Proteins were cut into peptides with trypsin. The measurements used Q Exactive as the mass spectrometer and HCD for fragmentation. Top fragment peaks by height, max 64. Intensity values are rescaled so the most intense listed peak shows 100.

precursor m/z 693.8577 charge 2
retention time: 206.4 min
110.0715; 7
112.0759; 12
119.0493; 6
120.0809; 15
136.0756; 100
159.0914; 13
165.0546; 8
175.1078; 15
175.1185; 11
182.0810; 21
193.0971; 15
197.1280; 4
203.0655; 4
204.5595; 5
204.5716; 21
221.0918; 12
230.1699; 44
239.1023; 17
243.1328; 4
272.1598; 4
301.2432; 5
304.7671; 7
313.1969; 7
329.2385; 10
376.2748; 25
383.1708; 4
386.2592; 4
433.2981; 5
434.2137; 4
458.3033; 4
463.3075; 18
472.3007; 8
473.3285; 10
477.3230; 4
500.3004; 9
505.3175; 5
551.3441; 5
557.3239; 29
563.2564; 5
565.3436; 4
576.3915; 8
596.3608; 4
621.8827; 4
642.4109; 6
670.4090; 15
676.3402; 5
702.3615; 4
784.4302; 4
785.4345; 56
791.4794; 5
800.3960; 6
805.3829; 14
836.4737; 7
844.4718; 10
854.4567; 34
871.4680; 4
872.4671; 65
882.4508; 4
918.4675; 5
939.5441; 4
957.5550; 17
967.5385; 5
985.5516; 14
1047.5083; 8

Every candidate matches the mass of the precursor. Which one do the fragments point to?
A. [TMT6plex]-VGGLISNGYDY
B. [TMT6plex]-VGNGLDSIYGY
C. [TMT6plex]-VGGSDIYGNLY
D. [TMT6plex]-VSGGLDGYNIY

Candidate B.

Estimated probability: 0.99
Fragment ions: {"182.0810": "y1", "239.1023": "y2", "329.2385": "b1", "386.2592": "b2", "500.3004": "b3", "557.3239": "b4", "670.4090": "b5", "785.4345": "b6", "872.4671": "b7", "985.5516": "b8", "221.0918": "y2-H2O", "854.4567": "b7-H2O", "967.5385": "b8-H2O", "301.2432": "a1", "642.4109": "a5", "844.4718": "a7", "957.5550": "a8", "203.0655": "int(DS)", "136.0756": "immonium Y", "230.1699": "cleaved tag"}